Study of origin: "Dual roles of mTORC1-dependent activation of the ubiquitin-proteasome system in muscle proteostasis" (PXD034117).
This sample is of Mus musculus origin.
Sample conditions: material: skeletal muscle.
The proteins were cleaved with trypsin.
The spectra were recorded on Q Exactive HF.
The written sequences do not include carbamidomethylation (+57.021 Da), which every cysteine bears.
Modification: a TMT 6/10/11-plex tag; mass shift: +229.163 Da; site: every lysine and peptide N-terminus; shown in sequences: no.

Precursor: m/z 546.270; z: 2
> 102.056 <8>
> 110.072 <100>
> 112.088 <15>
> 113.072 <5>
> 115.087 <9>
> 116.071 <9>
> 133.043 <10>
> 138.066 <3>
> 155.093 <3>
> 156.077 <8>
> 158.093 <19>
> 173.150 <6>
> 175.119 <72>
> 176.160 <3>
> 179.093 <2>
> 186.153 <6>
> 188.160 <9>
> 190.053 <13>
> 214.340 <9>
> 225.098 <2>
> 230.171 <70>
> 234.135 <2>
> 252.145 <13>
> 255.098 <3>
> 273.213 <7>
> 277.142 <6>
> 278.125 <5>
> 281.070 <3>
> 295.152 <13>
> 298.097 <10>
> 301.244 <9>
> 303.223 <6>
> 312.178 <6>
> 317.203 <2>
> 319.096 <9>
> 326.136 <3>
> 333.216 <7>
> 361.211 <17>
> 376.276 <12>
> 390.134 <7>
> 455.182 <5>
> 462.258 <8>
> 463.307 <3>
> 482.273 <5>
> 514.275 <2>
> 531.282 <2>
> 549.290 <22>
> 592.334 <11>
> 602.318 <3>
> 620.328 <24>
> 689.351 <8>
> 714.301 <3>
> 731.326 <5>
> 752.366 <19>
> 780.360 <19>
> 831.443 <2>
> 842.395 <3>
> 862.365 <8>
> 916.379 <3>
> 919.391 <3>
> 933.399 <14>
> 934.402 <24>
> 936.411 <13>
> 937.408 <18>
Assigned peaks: 110.072 -> imm. H, 112.088 -> imm. R-NH3, 133.043 -> imm. C(cam), 158.093 -> y1-NH3, 175.119 -> y1, 230.171 -> tag ion, 295.152 -> y2-NH3, 298.097 -> internal CH, 312.178 -> y2, 333.216 -> a1, 361.211 -> b1, 455.182 -> y3-NH3, 462.258 -> b2, 531.282 -> b3-H2O, 549.290 -> b3, 592.334 -> a4, 602.318 -> b4-H2O, 620.328 -> b4, 714.301 -> y6-NH3, 731.326 -> y6, 752.366 -> a5, 780.360 -> b5
Best hit: MTSACHR [confident, 99%]
Mods: only the fixed ones
Elemental formula: C40[13C]4H75N14[15N]O13S2
Calculated mass: 1090.5215 Da
Explained intensity: 62%
Bonds covered: 6 of 6
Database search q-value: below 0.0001
Source protein: Mitochondrial import inner membrane translocase subunit Tim10 (Timm10, P62073)
Position in protein: 25-31
Taxon: Mus musculus
Neutral mass: 1090.525 Da
Stretches of unproven order: none